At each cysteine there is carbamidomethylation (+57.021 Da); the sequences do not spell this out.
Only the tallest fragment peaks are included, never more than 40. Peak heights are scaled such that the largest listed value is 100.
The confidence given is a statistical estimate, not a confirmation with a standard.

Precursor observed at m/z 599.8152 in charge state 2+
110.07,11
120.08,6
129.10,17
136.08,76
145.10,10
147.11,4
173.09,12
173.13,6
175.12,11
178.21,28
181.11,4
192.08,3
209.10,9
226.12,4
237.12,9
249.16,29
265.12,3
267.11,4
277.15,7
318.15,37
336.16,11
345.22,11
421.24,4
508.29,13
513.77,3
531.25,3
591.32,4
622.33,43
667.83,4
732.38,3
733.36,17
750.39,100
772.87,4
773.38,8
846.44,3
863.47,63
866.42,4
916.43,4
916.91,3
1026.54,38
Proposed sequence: ATYIQNYGLR
Estimated probability: 99%
Chemical formula: C54H83N15O16
Monoisotopic mass: 1197.6142 Da
Intensity explained: 78%
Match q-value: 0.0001
Measured neutral mass: 1197.616 Da
Peak identities:
110.07,11 "unknown"
120.08,6 "unknown"
129.10,17 "unknown"
136.08,76 "immonium Y"
145.10,10 "a2"
147.11,4 "unknown"
173.09,12 "b2"
173.13,6 "unknown"
175.12,11 "y1"
178.21,28 "unknown"
181.11,4 "unknown"
192.08,3 "unknown"
209.10,9 "unknown"
226.12,4 "unknown"
237.12,9 "internal TY-CO"
249.16,29 "internal YI-CO"
265.12,3 "internal TY"
267.11,4 "unknown"
277.15,7 "internal YI"
318.15,37 "b3-H2O"
336.16,11 "b3"
345.22,11 "y3"
421.24,4 "unknown"
508.29,13 "y4"
513.77,3 "y8 2+"
531.25,3 "unknown"
591.32,4 "unknown"
622.33,43 "y5"
667.83,4 "unknown"
732.38,3 "unknown"
733.36,17 "y6-NH3"
750.39,100 "y6"
772.87,4 "unknown"
773.38,8 "unknown"
846.44,3 "unknown"
863.47,63 "y7"
866.42,4 "unknown"
916.43,4 "unknown"
916.91,3 "unknown"
1026.54,38 "y8"

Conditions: In terms of species, the sample is from Macaca mulatta. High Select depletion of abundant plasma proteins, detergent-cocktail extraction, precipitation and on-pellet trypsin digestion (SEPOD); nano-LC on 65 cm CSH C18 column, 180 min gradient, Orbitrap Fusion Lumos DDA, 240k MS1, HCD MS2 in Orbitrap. Conditions of this sample: material: depleted plasma; health: cortical injury of primary motor cortex; time: 14 days after injury (before second infusion). Digestion of the proteins employed trypsin. Instrument used: Orbitrap Fusion Lumos. Fragmentation used: HCD.